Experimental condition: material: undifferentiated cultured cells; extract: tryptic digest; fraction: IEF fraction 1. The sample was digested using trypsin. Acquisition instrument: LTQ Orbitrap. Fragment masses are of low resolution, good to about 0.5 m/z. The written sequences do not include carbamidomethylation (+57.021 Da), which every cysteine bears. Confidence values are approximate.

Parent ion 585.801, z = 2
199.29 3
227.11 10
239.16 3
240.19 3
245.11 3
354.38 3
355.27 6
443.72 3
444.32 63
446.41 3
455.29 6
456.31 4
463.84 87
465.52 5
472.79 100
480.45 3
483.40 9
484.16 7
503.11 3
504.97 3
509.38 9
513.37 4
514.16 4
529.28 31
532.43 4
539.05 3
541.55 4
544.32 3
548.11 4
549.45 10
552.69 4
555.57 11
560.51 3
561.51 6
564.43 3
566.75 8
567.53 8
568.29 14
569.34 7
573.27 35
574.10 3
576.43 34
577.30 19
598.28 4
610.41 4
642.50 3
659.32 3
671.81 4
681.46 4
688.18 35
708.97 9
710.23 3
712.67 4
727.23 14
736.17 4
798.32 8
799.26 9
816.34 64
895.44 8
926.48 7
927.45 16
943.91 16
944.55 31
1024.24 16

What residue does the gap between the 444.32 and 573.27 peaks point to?
Gap of 128.95 observed, consistent with residue mass 129.04 for glutamate (E).

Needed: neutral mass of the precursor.
The m/z less the proton mass (1.00728), all multiplied by 2, is 1169.587 Da.

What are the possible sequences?
1) ILQQDEPAEK | 99%

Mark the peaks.
ion	m/z
a2	199.29
b2	227.11
b3	355.27
y4	444.32
a4	455.29
y8-18^2+	463.84
y8^2+	472.79
b4	483.40
y9^2+	529.28
y5	573.27
y5 M+1	574.10
prec-18^2+	576.43
b5	598.28
y6	688.18
b6-17	710.23
b6	727.23
y7-18	798.32
y7-17	799.26
y7	816.34
b8	895.44
y8-18	926.48
y8-17	927.45
y8	944.55
b9	1024.24

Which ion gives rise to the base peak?
At m/z 472.79 the ion is y8^2+, which denotes the last 8 residues (QQDEPAEK), charge 2+.

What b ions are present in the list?
b2, b3, b4, b5, b6, b8 and b9.